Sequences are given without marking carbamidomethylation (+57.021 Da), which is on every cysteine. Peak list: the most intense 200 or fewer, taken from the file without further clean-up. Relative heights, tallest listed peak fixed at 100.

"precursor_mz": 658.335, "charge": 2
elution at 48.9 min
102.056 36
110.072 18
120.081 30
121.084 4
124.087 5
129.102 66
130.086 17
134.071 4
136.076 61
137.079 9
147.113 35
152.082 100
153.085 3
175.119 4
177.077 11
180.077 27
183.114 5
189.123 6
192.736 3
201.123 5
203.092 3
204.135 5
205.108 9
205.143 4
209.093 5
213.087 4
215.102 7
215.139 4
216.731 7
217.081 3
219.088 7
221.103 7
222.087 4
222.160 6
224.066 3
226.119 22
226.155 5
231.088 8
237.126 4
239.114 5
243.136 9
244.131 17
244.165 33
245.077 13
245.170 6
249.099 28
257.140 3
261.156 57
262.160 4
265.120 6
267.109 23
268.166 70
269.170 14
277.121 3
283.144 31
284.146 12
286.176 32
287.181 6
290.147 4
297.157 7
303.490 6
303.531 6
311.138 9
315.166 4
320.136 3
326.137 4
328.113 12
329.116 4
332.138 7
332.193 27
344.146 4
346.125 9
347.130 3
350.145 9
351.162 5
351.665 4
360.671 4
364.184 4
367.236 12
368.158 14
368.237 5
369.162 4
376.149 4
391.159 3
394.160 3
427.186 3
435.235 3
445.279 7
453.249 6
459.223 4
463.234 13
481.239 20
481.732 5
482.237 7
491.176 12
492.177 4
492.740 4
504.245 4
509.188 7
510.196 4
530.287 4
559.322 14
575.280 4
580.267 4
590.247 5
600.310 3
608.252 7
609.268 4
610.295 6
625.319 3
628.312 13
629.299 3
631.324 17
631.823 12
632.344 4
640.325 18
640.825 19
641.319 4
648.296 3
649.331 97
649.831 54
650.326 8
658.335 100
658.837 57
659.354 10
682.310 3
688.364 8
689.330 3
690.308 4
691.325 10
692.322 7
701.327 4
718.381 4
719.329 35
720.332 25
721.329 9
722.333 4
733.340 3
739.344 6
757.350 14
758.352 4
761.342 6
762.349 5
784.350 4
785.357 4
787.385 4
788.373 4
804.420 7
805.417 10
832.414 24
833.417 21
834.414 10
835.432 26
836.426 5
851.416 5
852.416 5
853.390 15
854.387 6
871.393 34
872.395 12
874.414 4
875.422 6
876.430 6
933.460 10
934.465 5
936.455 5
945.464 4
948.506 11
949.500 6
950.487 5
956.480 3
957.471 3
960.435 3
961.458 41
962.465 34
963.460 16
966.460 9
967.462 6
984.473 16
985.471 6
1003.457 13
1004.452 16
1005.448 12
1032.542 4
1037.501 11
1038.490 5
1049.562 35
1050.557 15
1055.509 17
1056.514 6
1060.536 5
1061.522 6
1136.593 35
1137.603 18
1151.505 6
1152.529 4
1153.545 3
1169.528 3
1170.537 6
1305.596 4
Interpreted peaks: 147.11 = y1 +K; 261.16 = y2 +N; 332.19 = y3 +A; 445.28 = y4 +L; 559.32 = y5 +N; 688.36 = y6 +E; 835.43 = y7 +F; 948.51 = y8 +I; 1049.56 = y9 +T; 1136.59 = y10 +S; 180.08 = b1 +[Acetyl]-H; 267.11 = b2 +S; 368.16 = b3 +T; 481.24 = b4 +I; 628.31 = b5 +F; 757.35 = b6 +E; 871.39 = b7 +N; 984.47 = b8 +L; 492.74 = b8(2+); 1055.51 = b9 +A; 129.10 = y1-H2O; 130.09 = y1-NH3; 244.13 = y2-NH3; 315.17 = y3-NH3; 1032.54 = y9-NH3; 249.10 = b2-H2O; 350.15 = b3-H2O; 463.23 = b4-H2O; 610.30 = b5-H2O; 739.34 = b6-H2O; 853.39 = b7-H2O; 966.46 = b8-H2O; 1037.50 = b9-H2O; 1038.49 = b9-NH3; 1152.53 = b10-NH3; 152.08 = a1; 239.11 = a2; 453.25 = a4; 600.31 = a5; 956.48 = a8; 649.33 = parent-H2O(2+); 658.34 = parent(2+); 215.14 = internal-TI; 277.12 = internal-FE; 391.16 = internal-FEN; 504.25 = internal-IFEN; 102.06 = Imm-E; 110.07 = Imm-H; 120.08 = Imm-F; 121.08 = Imm-F M+1; 153.09 = a1 M+1; 262.16 = y2 M+1; 369.16 = b3 M+1; 649.83 = parent-H2O(2+) M+1; 650.33 = parent-H2O(2+) M+2; 658.84 = parent(2+) M+1; 758.35 = b6 M+1; 854.39 = b7-H2O M+1; 872.40 = b7 M+1; 967.46 = b8-H2O M+1; 985.47 = b8 M+1; 1050.56 = y9 M+1; 1056.51 = b9 M+1; 1137.60 = y10 M+1
Leading candidate: [Acetyl]-HSTIFENLANK (very likely)
Mods: acetylation on the N-terminus
Molecular formula: C58H90N16O19
Theoretical neutral mass: 1314.6568 Da
Share of listed intensity explained: 51%
Backbone bonds with an ion: 10 of 10
Protein match: Serotransferrin (TF, P02787)
Organism: Homo sapiens
Precursor neutral mass: 1314.655 Da
Stretches of unproven order: none

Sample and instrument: Species sampled: Homo sapiens. The proteins underwent trypsin digestion. The peptide ions were fragmented by HCD.